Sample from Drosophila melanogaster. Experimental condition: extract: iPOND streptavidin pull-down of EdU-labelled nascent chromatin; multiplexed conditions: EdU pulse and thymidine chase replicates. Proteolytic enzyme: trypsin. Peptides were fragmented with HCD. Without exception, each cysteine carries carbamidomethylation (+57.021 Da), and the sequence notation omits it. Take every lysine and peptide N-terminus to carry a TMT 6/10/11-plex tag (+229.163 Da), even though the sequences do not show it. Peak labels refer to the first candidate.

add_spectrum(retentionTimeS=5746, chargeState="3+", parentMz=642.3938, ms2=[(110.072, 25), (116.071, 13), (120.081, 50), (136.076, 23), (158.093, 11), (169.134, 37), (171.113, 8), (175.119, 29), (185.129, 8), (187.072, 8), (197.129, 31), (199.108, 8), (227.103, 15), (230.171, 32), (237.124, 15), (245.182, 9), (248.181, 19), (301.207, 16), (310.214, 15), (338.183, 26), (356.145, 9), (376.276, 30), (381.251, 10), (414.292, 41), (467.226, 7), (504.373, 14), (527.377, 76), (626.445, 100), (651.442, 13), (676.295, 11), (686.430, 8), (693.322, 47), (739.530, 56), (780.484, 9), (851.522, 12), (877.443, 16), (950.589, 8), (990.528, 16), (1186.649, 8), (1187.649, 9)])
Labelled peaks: 175.12 y1 +R | 338.18 y2 +Y | 467.23 y3 +E | 693.32 y5 +PE | 877.44 y7 +AI | 990.53 y8 +L | 1186.65 y10 +PV | 301.21 b1 +A | 414.29 b2 +L | 527.38 b3 +I | 626.45 b4 +V | 739.53 b5 +I | 158.09 y1-NH3 | 676.30 y5-NH3 | 169.13 internal PV-CO | 185.13 internal LA | 197.13 internal PV | 199.11 internal PE-CO | 227.10 internal PE | 310.21 internal VIP | 356.15 internal PEE | 381.25 internal PVLA | 136.08 Imm-Y | 230.17 whole tag | 1187.65 y10+i
Likeliest peptide: ALIVIPVLAIPEEYR
Match confidence: 99%
Close rivals: none
Modified residues: only the fixed ones | Monoisotopic mass: 1924.1600 Da | Error: -0.2 ppm | Matched intensity: 73% | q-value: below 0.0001 | From protein: Splicing factor SRp54 (Srp54, O61646) | Position in protein: 80-94 | Taxon: Drosophila melanogaster | Measured neutral mass: 1924.160 Da